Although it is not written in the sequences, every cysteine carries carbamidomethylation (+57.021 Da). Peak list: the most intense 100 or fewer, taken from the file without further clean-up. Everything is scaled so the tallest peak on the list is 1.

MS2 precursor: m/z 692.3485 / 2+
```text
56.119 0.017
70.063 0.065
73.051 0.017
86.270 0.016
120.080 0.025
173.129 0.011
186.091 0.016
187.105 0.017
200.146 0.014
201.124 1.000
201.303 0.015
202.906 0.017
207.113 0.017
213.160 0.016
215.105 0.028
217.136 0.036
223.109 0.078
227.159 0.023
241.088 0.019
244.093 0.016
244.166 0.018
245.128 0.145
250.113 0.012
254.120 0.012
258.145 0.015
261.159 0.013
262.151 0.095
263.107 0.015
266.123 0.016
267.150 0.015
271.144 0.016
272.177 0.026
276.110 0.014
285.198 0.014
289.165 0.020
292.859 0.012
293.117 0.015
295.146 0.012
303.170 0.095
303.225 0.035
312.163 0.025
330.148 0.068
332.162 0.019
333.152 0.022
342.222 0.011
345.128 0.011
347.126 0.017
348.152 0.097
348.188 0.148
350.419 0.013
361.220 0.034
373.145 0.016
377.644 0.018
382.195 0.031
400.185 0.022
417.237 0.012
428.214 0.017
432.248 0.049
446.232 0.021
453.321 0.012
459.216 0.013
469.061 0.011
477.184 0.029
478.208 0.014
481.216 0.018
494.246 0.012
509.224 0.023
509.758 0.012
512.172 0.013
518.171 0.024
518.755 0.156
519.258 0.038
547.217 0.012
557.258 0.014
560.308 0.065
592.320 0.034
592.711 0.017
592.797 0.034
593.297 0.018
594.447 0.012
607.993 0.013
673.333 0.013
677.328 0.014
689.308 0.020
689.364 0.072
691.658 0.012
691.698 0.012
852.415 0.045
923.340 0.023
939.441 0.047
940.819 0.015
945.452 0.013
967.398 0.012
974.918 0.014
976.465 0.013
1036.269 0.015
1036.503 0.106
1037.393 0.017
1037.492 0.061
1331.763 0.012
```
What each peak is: 201.124 b2, 518.755 y9++, 348.188 b3, 245.128 y2-NH3, 1036.503 y9, 348.152 int(PSY), 262.151 y2, 689.364 y6, 70.063 Imm-P, 560.308 y5, 432.248 y4, 939.441 y8, 852.415 y7, 519.258 y9++ iso1, 361.220 y3, 120.080 Imm-F, 332.162 int(FPS), 187.105 int(VS), 428.214 int(EQAV), 258.145 int(AVS), 677.328 b6-H2O, 261.159 int(LF), 509.758 y9-H2O++, 173.129 a2
Candidate: SLFPSYEQAVSR, probability 0.99
Modifications: none; Elemental formula: C62H94N16O20; Calculated mass: 1382.6830 Da; Mass error: -0.4 ppm; Intensity explained: 60%; Cleavages seen: 9 of 11; Protein: Carbonic anhydrase (CA2, A0ABI7XXQ5); Protein's organism: Felis catus; Measured neutral mass: 1382.682 Da

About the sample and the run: Experimental condition: extract: tryptic peptide digest. Cleaved with trypsin. These spectra were measured on timsTOF HT.